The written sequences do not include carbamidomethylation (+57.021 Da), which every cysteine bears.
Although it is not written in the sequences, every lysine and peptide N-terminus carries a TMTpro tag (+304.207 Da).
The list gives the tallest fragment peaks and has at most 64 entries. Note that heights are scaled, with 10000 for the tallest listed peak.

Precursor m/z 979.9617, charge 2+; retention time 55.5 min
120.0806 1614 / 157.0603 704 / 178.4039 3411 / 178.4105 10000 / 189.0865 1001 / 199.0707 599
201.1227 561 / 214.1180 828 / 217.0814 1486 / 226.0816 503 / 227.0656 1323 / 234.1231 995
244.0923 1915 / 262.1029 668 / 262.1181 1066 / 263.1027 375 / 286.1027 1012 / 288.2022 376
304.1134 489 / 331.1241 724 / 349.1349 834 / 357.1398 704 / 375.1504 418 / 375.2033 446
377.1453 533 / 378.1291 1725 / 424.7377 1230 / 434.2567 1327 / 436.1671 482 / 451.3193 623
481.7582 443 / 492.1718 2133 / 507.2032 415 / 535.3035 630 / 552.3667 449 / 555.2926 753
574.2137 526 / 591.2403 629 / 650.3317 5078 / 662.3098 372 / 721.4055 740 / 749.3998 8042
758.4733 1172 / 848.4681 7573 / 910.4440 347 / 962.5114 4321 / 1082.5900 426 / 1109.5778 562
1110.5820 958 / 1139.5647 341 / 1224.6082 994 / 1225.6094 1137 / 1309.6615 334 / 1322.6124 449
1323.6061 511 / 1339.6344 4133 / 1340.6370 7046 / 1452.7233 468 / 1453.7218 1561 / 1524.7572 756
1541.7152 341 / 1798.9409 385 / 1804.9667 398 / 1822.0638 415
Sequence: ETDVVNFDDIASSEN, probability 99%
Modified residues: only the fixed ones
Molecular formula: C76[13C]7H128N18[15N]2O34
From protein: CD2-associated protein (CD2AP, Q9Y5K6)
Organism: Homo sapiens
Termini: one end was not made by the enzyme
Fragment matches:
  120.08 imm(F)
  189.09 int. TD-CO
  199.07 int. TD-H2O
  214.12 int. VN
  217.08 int. TD
  234.12 int. NF-CO
  244.09 y2-H2O
  262.10 y2
  262.12 int. NF
  263.10 int. FD
  286.10 int. SSE-H2O
  304.11 int. SSE
  331.12 y3-H2O
  349.13 y3
  375.15 int. ASSE
  377.15 int. NFD
  378.13 int. FDD
  434.26 b1
  436.17 y4
  492.17 int. NFDD
  507.20 y5
  535.30 b2
  650.33 b3
  721.41 a4
  749.40 b4
  848.47 b5
  962.51 b6
  1109.58 b7
  1224.61 b8
  1225.61 b8+i
  1322.61 b9-NH3
  1323.61 b9-NH3+i
  1339.63 b9
  1452.72 b10

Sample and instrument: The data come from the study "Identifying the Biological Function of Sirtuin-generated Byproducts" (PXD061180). Taxonomy: Homo sapiens. The sample: strain: HCT116; material: cell lysate; extract: soluble fraction after 48-58 °C heat gradient; multiplexed treatments: water control, O-acetyl-ADP-ribose, ADP-ribose, nicotinamide, NAD, AMP (1 mM each). Digestion was done with trypsin. Acquisition: HCD on Orbitrap Fusion Lumos.